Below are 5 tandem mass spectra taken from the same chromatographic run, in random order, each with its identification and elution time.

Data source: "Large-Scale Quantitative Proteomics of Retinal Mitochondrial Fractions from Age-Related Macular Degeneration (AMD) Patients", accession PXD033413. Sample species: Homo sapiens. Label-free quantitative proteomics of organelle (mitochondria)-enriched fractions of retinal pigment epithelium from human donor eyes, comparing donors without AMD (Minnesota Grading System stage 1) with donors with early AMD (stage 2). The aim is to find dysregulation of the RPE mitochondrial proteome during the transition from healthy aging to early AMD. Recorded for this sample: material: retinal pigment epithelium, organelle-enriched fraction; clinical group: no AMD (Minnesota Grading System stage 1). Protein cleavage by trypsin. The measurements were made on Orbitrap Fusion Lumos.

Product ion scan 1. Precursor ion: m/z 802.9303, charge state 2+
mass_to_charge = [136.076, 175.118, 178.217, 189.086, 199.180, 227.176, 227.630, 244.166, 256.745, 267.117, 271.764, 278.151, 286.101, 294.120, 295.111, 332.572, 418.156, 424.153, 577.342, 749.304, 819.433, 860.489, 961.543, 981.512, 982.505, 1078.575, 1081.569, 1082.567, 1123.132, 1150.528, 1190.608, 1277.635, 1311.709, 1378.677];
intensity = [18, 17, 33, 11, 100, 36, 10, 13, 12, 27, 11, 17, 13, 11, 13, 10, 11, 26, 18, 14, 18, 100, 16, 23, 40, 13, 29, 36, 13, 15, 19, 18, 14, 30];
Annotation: 278.151 y(2), 577.342 y(5), 860.489 y(8), 961.543 y(9), 1190.608 y(11), 1277.635 y(12), 1378.677 y(13), 227.176 b(2), 199.180 a(2), 189.086 internal-TS, 418.156 internal-TSDN
Putative IDs:
1. LITSDNTPSVSLVMK | very strong, 99%
Recorded at 83.9 min

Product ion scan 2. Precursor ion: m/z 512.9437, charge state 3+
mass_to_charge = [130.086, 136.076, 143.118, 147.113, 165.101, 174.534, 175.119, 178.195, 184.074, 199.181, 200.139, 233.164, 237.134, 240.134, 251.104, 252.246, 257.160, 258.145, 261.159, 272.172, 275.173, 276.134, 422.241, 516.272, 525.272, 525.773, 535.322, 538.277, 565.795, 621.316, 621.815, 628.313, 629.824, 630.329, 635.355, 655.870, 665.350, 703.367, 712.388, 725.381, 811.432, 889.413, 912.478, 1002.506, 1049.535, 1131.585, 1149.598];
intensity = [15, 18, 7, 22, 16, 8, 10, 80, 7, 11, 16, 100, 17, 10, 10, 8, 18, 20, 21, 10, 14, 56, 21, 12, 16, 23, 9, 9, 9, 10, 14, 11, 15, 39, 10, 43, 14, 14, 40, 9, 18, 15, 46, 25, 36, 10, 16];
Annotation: 147.113 y(1), 275.173 y(2), 422.241 y(3), 535.322 y(4), 811.432 y(6), 912.478 y(7), 1049.535 y(8), 525.272 y(8)^2+, 261.159 b(2), 1002.506 b(8), 130.086 y(1)-17, 257.160 y(2)-18, 258.145 y(2)-17, 516.272 y(8)-18^2+, 1131.585 y(9)-17, 565.795 y(9)-18^2+, 629.824 y(10)-18^2+, 630.329 y(10)-17^2+, 703.367 y(11)-18^2+, 233.164 a(2), 237.134 internal-VH, 276.134 internal-FQ
Putative IDs:
1. LFQVHTFEIFQK | very strong, 99%
Recorded at 98.6 min

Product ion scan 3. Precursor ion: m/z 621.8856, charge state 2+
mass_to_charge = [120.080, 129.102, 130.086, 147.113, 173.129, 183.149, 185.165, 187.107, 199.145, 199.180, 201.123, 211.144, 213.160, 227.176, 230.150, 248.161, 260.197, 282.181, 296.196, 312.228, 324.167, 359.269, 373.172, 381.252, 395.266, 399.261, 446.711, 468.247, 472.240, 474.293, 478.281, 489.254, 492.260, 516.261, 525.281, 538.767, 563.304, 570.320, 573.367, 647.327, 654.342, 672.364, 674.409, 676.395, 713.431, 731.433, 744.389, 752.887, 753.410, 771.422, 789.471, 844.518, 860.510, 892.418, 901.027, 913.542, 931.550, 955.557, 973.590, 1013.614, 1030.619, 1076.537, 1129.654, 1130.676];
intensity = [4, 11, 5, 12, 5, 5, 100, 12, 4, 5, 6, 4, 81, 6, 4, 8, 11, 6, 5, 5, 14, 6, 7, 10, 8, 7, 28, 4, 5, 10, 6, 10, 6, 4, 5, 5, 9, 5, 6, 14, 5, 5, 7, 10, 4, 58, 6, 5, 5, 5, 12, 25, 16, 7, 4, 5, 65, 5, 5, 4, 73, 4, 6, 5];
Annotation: 147.113 y(1), 260.197 y(2), 359.269 y(3), 474.293 y(4), 573.367 y(5), 674.409 y(6), 731.433 y(7), 844.518 y(8), 931.550 y(9), 1030.619 y(10), 213.160 b(2), 312.228 b(3), 399.261 b(4), 129.102 y(1)-18, 130.086 y(1)-17, 713.431 y(7)-18, 913.542 y(9)-18, 381.252 b(4)-18, 185.165 a(2), 173.129 internal-SL-28, 187.107 internal-VS, 199.145 internal-VV, 201.123 internal-SL, 373.172 internal-GTVD
Putative IDs:
1. LVVSLGTVDVLK | very strong, 99%
Recorded at 111.5 min

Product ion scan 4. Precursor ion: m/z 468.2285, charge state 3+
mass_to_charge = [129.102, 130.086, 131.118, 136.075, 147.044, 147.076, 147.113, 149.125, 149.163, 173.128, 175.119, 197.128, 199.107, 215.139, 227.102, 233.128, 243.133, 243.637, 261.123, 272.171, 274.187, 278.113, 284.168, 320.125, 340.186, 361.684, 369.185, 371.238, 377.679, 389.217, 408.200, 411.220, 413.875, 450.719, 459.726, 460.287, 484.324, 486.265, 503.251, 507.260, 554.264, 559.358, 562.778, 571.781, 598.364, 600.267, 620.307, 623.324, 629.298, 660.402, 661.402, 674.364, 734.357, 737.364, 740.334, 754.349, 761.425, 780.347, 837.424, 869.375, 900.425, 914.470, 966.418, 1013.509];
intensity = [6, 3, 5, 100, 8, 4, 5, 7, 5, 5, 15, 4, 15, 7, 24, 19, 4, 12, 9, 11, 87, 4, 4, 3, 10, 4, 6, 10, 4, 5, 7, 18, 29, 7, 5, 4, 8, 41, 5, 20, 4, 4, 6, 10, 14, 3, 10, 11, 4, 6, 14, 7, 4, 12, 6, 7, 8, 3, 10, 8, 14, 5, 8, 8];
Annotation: 175.119 y(1), 274.187 y(2), 389.217 y(3), 486.265 y(4), 243.637 y(4)^2+, 623.324 y(5), 737.364 y(6), 369.185 y(6)^2+, 900.425 y(7), 450.719 y(7)^2+, 1013.509 y(8), 507.260 y(8)^2+, 571.781 y(9)^2+, 620.307 y(10)^2+, 413.875 y(10)^3+, 261.123 b(2), 503.251 b(4), 780.347 b(6), 562.778 y(9)-18^2+, 233.128 a(2), 199.107 internal-PE-28, 215.139 internal-EL-28, 227.102 internal-PE, 243.133 internal-EL, 278.113 internal-YN, 340.186 internal-PEL, 754.349 internal-PELYNH, 136.075 imm Y
Putative IDs:
1. YPELYNHPDVR | very strong, 99%
Recorded at 39.3 min

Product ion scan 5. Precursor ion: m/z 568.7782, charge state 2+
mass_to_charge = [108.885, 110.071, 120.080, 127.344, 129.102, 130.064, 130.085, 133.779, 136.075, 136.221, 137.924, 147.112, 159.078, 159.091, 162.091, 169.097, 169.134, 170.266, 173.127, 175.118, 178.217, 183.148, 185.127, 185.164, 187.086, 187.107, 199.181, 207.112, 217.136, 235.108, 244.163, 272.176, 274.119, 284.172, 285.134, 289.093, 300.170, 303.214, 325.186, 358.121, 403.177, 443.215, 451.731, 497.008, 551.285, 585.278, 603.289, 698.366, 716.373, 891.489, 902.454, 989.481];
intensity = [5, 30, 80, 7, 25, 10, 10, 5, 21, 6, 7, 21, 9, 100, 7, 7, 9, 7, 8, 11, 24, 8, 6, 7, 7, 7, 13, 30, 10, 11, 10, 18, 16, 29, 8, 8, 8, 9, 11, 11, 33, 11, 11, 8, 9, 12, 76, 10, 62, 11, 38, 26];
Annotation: 147.112 y(1), 284.172 y(2), 603.289 y(5), 716.373 y(6), 902.454 y(7), 451.731 y(7)^2+, 989.481 y(8), 235.108 b(2), 129.102 y(1)-18, 130.085 y(1)-17, 585.278 y(5)-18, 698.366 y(6)-18, 443.215 y(7)-17^2+, 403.177 b(3)-18, 207.112 a(2), 272.176 internal-WL-28, 274.119 internal-SW, 300.170 internal-WL, 110.071 imm H, 120.080 imm F, 159.091 imm W
Putative IDs:
1. FSWLGFDHK | very strong, 99%
Recorded at 79.5 min